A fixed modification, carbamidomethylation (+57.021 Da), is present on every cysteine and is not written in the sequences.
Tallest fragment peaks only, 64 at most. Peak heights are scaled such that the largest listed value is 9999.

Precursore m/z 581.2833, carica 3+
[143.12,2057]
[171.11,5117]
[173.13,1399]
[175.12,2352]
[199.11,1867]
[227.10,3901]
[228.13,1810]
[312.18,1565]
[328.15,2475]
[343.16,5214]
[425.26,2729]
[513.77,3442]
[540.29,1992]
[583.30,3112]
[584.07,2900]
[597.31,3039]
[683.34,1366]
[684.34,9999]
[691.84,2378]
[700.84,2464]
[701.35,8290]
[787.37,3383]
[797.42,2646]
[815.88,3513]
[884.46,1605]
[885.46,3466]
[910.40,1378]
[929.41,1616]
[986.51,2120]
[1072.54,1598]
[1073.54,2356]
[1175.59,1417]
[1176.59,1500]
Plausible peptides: {"LGGDPETSTSISGDLHR": "95%", "LGGDPETSTSLSGDLHR": "5%"}
The sequence fits with Ile and with Leu.
Calculated monoisotopic mass: 1740.8279 Da
Matched intensity: 52%
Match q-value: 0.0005
Neutral mass: 1740.828 Da
Order not fixed by the main ion series: L1-G2, P5-T7, S8-T9
Ion assignments, taking the likeliest candidate:
[143.12,2057] a2
[171.11,5117] b2
[173.13,1399] ?
[175.12,2352] y1
[199.11,1867] internal PE-CO
[227.10,3901] internal PE
[228.13,1810] b3
[312.18,1565] y2
[328.15,2475] internal PET
[343.16,5214] b4
[425.26,2729] y3
[513.77,3442] ?
[540.29,1992] y4
[583.30,3112] ?
[584.07,2900] ?
[597.31,3039] y5
[683.34,1366] ?
[684.34,9999] y6
[691.84,2378] ?
[700.84,2464] ?
[701.35,8290] ?
[787.37,3383] ?
[797.42,2646] y7
[815.88,3513] ?
[884.46,1605] y8
[885.46,3466] ?
[910.40,1378] ?
[929.41,1616] ?
[986.51,2120] ?
[1072.54,1598] y10
[1073.54,2356] ?
[1175.59,1417] ?
[1176.59,1500] ?

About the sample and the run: Recorded for this sample: material: biological traces on historical clothing; extract: SDS-PAGE single band, trypsin digest. Proteins were digested with trypsin. Instrument: Orbitrap Astral.